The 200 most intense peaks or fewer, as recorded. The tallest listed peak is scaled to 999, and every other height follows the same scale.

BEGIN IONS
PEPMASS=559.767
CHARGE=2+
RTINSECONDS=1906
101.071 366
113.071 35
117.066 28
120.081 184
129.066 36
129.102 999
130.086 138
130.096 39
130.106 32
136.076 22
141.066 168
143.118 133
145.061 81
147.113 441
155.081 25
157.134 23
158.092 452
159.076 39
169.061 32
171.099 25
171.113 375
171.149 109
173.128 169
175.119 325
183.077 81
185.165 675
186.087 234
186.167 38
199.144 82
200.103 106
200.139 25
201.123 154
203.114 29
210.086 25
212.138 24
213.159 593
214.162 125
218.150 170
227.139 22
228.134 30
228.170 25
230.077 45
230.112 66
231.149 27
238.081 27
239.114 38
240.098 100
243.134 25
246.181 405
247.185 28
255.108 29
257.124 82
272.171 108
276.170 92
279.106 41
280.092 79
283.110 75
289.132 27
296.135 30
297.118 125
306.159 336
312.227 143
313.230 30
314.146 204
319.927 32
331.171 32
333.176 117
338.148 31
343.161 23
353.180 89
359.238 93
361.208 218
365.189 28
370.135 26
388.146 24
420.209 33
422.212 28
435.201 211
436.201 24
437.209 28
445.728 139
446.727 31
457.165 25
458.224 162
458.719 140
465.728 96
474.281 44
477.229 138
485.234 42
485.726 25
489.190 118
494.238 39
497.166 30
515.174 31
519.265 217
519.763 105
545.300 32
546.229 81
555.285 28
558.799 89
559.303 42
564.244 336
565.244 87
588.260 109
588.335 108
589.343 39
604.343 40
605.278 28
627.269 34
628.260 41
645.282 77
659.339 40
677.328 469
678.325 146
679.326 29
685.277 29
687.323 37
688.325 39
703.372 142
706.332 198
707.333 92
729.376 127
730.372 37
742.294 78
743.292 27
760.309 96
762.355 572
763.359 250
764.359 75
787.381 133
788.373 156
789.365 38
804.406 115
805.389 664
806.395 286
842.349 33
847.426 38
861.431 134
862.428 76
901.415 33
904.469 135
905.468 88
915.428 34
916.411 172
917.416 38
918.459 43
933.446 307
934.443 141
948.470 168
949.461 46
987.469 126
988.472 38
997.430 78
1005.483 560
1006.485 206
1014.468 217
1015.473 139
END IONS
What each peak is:
immonium Q: 101.071
a2: 158.092
b2-NH3: 169.061
y1: 175.119
b2: 186.087
y2-NH3: 289.132
b3-H2O: 296.135
b3-NH3: 297.118
y2: 306.159
b3: 314.146
y3: 435.201
y3 iso1: 436.201
y7-H2O(2+): 458.224
y4-H2O: 546.229
b5: 555.285
y4: 564.244
y4 iso1: 565.244
y5: 677.328
y5 iso1: 678.325
y5 iso2: 679.326
y6-H2O: 787.381
y6: 805.389
y6 iso1: 806.395
y7-H2O: 915.428
y7-NH3: 916.411
y7-NH3 iso1: 917.416
y7: 933.446
y7 iso1: 934.443
Putative peptide: NAQQLEEMR
Confidence: 99%
Share of listed intensity explained: 29%
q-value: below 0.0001
Measured neutral mass: 1117.519 Da

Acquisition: The sample was taken from Drosophila melanogaster. The protein sample was treated with trypsin for digestion. Setup: Q Exactive, HCD.